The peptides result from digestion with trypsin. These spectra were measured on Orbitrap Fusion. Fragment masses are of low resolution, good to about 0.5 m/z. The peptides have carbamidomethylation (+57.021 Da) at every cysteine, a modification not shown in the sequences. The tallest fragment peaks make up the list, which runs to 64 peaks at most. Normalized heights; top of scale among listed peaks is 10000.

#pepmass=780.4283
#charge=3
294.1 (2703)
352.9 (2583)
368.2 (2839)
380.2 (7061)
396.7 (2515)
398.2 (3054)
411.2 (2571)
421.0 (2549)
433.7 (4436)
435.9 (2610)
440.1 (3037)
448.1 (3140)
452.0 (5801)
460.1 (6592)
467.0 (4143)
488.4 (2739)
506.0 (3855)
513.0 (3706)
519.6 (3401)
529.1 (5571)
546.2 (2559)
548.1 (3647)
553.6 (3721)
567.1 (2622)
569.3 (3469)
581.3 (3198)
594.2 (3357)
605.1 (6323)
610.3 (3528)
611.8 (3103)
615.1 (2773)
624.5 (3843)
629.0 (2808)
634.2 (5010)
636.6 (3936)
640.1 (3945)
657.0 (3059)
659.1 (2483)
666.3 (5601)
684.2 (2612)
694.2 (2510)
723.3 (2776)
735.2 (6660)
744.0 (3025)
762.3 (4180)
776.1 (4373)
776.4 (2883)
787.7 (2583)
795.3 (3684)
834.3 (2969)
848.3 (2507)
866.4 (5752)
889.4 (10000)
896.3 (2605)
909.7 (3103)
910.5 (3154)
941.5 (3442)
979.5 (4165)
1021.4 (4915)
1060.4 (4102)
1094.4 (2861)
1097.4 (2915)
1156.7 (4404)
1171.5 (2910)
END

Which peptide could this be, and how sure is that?
PEAVGVIEAIGFPGILAAADAMVK (0.99)

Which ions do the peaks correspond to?
448.1	y4
546.2	y5-NH3
634.2	y6
666.3	b7
776.4	y8
795.3	b8
848.3	b9-H2O
866.4	b9
889.4	y9
979.5	b10
1021.4	y21^2+
1097.4	b23^2+